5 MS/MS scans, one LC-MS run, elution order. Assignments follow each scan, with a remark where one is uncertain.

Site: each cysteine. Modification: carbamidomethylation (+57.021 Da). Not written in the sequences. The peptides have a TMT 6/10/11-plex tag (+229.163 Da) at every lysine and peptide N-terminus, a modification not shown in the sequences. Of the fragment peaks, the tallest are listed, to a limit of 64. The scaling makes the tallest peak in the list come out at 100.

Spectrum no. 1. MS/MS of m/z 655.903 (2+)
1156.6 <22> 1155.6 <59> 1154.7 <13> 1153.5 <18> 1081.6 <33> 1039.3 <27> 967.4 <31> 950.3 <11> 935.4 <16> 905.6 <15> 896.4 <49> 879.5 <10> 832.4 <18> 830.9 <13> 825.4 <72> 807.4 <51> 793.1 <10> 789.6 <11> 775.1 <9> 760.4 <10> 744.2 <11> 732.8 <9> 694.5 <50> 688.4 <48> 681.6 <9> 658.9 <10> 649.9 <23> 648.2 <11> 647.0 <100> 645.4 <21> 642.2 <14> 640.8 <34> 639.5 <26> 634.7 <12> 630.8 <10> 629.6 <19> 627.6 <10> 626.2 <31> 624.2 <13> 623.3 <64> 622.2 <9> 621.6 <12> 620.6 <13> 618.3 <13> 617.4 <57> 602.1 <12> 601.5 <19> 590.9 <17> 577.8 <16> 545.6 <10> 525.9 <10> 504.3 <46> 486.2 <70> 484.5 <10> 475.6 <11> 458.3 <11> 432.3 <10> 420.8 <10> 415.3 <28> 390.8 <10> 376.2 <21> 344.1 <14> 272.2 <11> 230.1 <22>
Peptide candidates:
- NAAHAIQK | very strong, 99%
Calculated monoisotopic mass: 1309.7872 Da
Explained intensity: 49%
Species: Homo sapiens
Peak labels: 344.1 b1 | 376.2 y1 | 415.3 b2 | 458.3 a3 | 484.5 y7 2+ | 486.2 b3 | 504.3 y2 | 617.4 y3 | 618.3 y3 iso1 | 623.3 b4 | 624.2 b4 iso1 | 647.0 p-H2O 2+ | 688.4 y4 | 807.4 b6 | 825.4 y5 | 879.5 y6-NH3 | 896.4 y6 | 935.4 b7 | 967.4 y7

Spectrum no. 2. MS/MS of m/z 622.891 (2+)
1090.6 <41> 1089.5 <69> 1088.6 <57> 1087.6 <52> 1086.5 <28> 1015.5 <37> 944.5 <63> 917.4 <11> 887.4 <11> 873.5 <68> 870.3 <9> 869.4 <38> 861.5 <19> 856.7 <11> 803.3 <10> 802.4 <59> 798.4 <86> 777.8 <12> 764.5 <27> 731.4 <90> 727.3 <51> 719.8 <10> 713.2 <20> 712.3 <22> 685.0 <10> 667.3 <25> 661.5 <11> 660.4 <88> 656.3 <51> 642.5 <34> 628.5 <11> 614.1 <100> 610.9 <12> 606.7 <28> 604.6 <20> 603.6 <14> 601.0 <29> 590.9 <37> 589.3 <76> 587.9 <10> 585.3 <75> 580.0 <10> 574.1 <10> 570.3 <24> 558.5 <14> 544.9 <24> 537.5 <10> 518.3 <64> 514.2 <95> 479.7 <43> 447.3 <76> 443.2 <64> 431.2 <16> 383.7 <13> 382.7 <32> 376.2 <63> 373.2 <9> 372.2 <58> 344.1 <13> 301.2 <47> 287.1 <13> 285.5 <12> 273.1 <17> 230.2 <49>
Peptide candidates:
- AAAAAAAAAK | very strong, 99%
Calculated monoisotopic mass: 1243.7654 Da
Explained intensity: 60%
Peak labels: 273.1 a1 | 301.2 b1 | 344.1 a2 | 372.2 b2 | 373.2 b2 iso1 | 376.2 y1 | 443.2 b3 | 447.3 y2 | 514.2 b4 | 518.3 y3 | 585.3 b5 | 589.3 y4 | 614.1 p-H2O 2+ | 656.3 b6 | 660.4 y5 | 661.5 y5 iso1 | 727.3 b7 | 731.4 y6 | 798.4 b8 | 802.4 y7 | 803.3 y7 iso1 | 869.4 b9 | 870.3 b9 iso1 | 873.5 y8 | 944.5 y9

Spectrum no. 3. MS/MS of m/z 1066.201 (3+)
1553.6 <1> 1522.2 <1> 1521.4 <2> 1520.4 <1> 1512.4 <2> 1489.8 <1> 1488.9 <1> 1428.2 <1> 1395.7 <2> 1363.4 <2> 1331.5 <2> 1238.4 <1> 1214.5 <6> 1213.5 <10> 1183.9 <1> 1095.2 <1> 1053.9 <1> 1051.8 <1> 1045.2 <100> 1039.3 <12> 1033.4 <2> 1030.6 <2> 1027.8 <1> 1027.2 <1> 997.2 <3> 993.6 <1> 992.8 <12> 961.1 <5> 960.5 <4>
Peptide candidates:
- LENNM[Oxidation]LMLPSVRPQDAGTYVCTATNR | weak, 60%
- LENNMLM[Oxidation]LPSVRPQDAGTYVCTATNR | very weak, 30%
Species: Homo sapiens
Peak labels, assuming the first: 960.5 b6 | 992.8 b15 2+ | 997.2 y18 2+ | 1213.5 y11 | 1214.5 y11 iso1

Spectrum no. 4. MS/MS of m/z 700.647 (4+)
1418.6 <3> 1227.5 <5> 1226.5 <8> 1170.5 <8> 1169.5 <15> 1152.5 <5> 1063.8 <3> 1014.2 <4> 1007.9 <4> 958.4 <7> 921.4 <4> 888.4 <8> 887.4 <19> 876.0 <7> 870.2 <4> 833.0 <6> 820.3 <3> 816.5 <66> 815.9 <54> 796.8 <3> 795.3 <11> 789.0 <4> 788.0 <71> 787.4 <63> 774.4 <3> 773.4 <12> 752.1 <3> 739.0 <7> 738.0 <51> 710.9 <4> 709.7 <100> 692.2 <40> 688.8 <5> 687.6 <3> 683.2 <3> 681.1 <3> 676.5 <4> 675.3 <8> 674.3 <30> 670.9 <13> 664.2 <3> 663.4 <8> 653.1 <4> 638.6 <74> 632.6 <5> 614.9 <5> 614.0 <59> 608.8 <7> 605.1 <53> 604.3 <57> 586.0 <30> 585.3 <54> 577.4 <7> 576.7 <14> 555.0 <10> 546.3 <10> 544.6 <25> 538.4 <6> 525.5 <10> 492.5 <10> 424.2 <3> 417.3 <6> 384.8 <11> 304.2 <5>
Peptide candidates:
- RLPGDIQVVPIGVGPNANVQELER | very strong, 99%
Calculated monoisotopic mass: 2798.5606 Da
Explained intensity: 58%
Species: Homo sapiens
Peak labels: 304.2 y2 | 384.8 b5 2+ | 417.3 y3 | 546.3 y4 | 555.0 b8 2+ | 585.3 y10 2+ | 604.3 b9 2+ | 614.0 y11 2+ | 663.4 y12 2+ | 674.3 y5 | 675.3 y5 iso1 | 692.2 y13 2+ | 709.7 b11 2+ | 738.0 b12 2+ | 773.4 y6 | 774.4 y6 iso1 | 787.4 b13 2+ | 796.8 y15 2+ | 815.9 b14 2+ | 887.4 y7 | 888.4 y7 iso1 | 921.4 b16 2+ | 958.4 y8 | 1014.2 b18 2+ | 1063.8 b19 2+ | 1152.5 y10-NH3 | 1169.5 y10 | 1170.5 y10 iso1 | 1226.5 y11 | 1227.5 y11 iso1

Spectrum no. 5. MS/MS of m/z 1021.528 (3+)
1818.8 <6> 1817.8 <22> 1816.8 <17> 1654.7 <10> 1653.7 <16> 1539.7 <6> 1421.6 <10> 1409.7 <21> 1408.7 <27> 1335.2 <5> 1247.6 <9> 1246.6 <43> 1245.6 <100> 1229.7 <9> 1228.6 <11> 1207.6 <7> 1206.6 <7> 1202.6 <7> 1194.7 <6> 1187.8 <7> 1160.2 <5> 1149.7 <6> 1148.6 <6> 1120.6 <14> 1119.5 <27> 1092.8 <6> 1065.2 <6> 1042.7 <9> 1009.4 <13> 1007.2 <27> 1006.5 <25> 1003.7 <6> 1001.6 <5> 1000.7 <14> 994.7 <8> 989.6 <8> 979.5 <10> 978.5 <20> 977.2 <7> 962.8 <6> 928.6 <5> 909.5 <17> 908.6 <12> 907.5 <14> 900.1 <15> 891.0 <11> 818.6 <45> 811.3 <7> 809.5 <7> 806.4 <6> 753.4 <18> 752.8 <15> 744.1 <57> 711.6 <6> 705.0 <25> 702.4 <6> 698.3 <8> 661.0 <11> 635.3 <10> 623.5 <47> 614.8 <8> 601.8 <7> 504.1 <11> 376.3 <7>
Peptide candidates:
- DLYANTVLSGGSTM[Oxidation]YPGIADRMQK | strong, 85%
- another sequence or form | very weak, 15%
Calculated monoisotopic mass: 3061.5618 Da
Explained intensity: 32%
Species: Homo sapiens
Peak labels: 376.3 y1 | 504.1 y2 | 635.3 y3 | 661.0 b11 2+ | 753.4 y19 3+ | 806.4 b5 | 907.5 b6 | 989.6 b7-NH3 | 1006.5 b7 | 1119.5 b8 | 1120.6 b8 iso1 | 1206.6 b9 | 1245.6 b10-H2O | 1246.6 b10-H2O iso1 | 1335.2 b23-H2O 2+

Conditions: Organism(s): Homo sapiens. The study engineers an Fc-based transport vehicle binding CD98hc (SLC3A2) to carry antibodies across the blood-brain barrier, and characterises its kinetics and biodistribution in knock-in mice and cynomolgus monkeys. These runs are TMT-multiplexed proteomics of isolated brain vessels (capillaries), likely used to profile membrane transporter targets such as CD98hc at the blood-brain barrier. The runs are two TMT sets, each split into 8 high-pH fractions. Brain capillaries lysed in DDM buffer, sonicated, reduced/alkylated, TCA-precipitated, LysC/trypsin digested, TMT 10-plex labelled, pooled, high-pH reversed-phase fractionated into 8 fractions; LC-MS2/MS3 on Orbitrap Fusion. Cleavage enzyme: trypsin. The peptide ions were fragmented by CID; the mass spectrometer was Orbitrap Fusion. Fragment m/z values are accurate only to about 0.5.